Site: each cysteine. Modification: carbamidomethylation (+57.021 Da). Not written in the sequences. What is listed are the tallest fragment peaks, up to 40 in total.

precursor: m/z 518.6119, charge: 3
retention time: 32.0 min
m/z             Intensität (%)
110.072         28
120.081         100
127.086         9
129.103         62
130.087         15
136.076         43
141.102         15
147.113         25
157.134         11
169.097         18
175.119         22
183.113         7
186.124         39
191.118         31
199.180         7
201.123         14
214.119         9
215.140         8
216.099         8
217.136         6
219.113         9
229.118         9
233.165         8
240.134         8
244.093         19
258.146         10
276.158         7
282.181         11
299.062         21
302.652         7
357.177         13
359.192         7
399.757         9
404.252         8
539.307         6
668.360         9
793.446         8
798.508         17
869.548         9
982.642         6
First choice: AFLDDAKKEFLEK
Estimated confidence: highly likely, 90%
Other possibilities: none close
PTMs: none; Chemical formula: C72H112N16O22; Error: +0.1 ppm; Explained intensity: 41%; Species: Echinococcus multilocularis; Stretches of unproven order: A1-F2, L3-K7, K8-L11
Ion assignments:
  120.081 immonium F
  129.103 y_1-H2O+
  130.087 y_1-NH3+
  147.113 y_1+
  191.118 a_2+
  219.113 b_2+
  258.146 y_2-H2O+
  276.158 y_2+
  668.360 y_11++
  793.446 y_6+

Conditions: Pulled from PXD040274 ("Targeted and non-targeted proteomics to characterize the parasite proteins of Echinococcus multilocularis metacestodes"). The sample was prepared from Echinococcus multilocularis. The peptides come from proteins digested with trypsin. Ions fragmented via HCD.